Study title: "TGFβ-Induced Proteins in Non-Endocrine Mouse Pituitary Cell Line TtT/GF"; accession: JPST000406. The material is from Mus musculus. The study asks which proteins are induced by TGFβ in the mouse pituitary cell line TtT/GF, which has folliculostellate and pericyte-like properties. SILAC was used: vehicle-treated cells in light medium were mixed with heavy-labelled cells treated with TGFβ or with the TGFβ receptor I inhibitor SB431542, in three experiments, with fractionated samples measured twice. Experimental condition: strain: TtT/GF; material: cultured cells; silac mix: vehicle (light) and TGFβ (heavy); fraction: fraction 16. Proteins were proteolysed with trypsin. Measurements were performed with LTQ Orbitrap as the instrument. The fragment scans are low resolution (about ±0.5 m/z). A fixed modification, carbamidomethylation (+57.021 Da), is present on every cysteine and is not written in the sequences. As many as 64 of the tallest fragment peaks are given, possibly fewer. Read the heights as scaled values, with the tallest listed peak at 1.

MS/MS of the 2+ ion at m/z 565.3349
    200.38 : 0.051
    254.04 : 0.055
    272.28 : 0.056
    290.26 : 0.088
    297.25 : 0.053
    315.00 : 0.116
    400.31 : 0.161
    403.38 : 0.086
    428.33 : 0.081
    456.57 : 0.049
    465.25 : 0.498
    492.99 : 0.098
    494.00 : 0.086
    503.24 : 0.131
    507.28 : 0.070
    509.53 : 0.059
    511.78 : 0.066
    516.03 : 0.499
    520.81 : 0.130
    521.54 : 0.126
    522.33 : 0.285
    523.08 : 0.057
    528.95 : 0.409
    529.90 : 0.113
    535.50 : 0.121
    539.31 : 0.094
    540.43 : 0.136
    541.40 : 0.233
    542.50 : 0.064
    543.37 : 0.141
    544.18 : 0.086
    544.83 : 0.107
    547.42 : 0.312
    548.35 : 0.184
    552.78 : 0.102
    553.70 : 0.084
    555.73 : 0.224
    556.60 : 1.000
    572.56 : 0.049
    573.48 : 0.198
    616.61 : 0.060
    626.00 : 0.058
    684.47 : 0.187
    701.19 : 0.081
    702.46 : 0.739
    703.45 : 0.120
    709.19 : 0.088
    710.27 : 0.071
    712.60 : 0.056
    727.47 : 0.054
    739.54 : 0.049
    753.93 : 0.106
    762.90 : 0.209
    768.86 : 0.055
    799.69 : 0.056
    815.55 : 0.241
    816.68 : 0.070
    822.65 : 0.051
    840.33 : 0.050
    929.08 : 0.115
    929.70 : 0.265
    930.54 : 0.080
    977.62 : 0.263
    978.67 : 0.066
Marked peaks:
- 290.26: y(2)
- 403.38: y(3)
- 573.48: y(5)
- 702.46: y(6)
- 815.55: y(7)
- 929.70: y(8)
- 465.25: y(8)++
- 516.03: y(9)++
- 315.00: b(3)
- 428.33: b(4)
- 727.47: b(7)
- 840.33: b(8)
- 977.62: b(9)
- 272.28: y(2)-H2O
- 684.47: y(6)-H2O
- 297.25: b(3)-H2O
- 539.31: b(5)-H2O
- 540.43: b(5)-NH3
- 822.65: b(8)-H2O
- 400.31: a(4)
- 556.60: precursor-H2O++
- 703.45: y(6) isotope
- 816.68: y(7) isotope
- 930.54: y(8) isotope
- 978.67: b(9) isotope
Best hit: VTNIEGLLHK(+6) (0.99)
PTMs: a heavy SILAC label on K10
Chemical formula: C44[13C]6H86N14O15
Precursor error: -4.1 ppm
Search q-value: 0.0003
Neutral mass: 1128.655 Da